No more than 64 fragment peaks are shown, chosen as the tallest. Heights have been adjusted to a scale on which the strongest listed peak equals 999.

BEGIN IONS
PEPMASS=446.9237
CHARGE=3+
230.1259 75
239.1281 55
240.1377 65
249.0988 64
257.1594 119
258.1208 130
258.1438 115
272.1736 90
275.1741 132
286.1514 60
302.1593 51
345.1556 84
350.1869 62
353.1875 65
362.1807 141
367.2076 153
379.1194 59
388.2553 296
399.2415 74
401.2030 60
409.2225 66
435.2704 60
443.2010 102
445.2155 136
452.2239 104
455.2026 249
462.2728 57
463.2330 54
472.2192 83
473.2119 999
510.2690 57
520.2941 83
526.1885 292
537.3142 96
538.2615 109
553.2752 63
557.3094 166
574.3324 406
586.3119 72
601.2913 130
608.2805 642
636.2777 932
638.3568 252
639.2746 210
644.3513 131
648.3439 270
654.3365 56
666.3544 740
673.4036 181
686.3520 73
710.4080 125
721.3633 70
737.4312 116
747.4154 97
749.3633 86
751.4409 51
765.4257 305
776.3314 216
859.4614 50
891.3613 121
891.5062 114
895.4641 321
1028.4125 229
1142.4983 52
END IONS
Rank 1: KHTLGEVWIQK
Match confidence: very strong
Mods: none
Formula: C62H99N17O16
Calculated mass: 1337.7456 Da
Precursor mass error: +2.8 ppm
Matched intensity: 34%
Cleavages seen: 7 of 10
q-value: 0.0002
Organism: Mus musculus
Precursor neutral mass: 1337.749 Da
Residues the ladder does not order: K1-T3, Q10-K11
Peaks accounted for:
275.1741	y2
388.2553	y3
574.3324	y4
673.4036	y5
859.4614	y7
367.2076	b3
537.3142	b5
666.3544	b6
765.4257	b7
257.1594	y2-H2O
258.1438	y2-NH3
557.3094	y4-NH3
350.1869	b3-NH3
520.2941	b5-NH3
648.3439	b6-H2O
747.4154	b7-H2O
737.4312	a7
399.2415	internal VWI
401.2030	internal TLGE
409.2225	internal HTLG
472.2192	internal GEVW

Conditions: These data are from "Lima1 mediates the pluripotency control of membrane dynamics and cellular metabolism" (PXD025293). Sample species: Mus musculus. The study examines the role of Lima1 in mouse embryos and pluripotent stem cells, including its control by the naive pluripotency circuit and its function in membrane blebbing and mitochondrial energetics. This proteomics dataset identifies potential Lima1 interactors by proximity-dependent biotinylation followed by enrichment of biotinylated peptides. Experimental condition: treatment: proximity-dependent biotinylation of Lima1 interactors; extract: anti-biotin antibody enrichment of biotinylated peptides. Proteins were digested with trypsin. Spectrometer: timsTOF Pro. Where isotope peaks gave a fragment's charge, it was converted to its singly charged m/z.